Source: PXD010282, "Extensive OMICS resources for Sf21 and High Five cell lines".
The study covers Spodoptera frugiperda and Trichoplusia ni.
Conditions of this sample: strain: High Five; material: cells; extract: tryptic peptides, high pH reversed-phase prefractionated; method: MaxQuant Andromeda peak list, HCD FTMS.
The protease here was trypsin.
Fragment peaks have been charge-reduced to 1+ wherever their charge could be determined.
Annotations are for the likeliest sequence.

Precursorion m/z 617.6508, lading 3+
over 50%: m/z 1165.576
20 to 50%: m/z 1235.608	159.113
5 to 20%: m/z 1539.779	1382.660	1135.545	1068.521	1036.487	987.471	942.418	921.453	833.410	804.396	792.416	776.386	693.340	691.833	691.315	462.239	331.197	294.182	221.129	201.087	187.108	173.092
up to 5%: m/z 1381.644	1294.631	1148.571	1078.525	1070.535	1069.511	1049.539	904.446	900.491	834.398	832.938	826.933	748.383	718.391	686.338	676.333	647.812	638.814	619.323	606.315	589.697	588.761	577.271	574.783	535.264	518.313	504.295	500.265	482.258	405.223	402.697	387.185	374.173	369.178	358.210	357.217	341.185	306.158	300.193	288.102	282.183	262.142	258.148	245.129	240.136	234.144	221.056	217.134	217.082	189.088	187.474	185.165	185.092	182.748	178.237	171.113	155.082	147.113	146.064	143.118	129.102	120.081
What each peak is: {"147.113": "y(1)", "262.142": "y(2)", "606.315": "y(5)", "693.340": "y(6)", "792.416": "y(7)", "921.453": "y(8)", "1068.521": "y(9)", "1165.576": "y(10)", "1294.631": "y(11)", "647.812": "y(11)++", "1381.644": "y(12)", "691.315": "y(12)++", "776.386": "y(14)++", "832.938": "y(15)++", "187.108": "b(2)", "300.193": "b(3)", "357.217": "b(4)", "129.102": "y(1)-H2O", "574.783": "y(10)-NH3++", "638.814": "y(11)-H2O++", "282.183": "b(3)-H2O", "159.113": "a(2)", "143.118": "internal LG-CO", "171.113": "internal LG", "189.088": "internal SE-CO", "217.082": "internal SE", "217.134": "internal PF-CO", "240.136": "internal KE-H2O", "245.129": "internal PF", "258.148": "internal KE", "374.173": "internal EPF", "387.185": "internal GISE", "120.081": "immonium F"}
Best hit: SVLGISEPFEVSSKEDK
Estimated confidence: confident
PTMs: none
Formula: C81H131N19O30
Calculated monoisotopic mass: 1849.9309 Da
Mass error: -0.2 ppm
Matched intensity: 55%
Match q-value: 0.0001
From protein: Inositol polyphosphate 5-phosphatase K-like isoform X1 (LOC113498844, A0A7E5W2C2)
Residues: 499-515
Protein's organism: Trichoplusia ni
Order taken from the database: S1-V2, S13-E15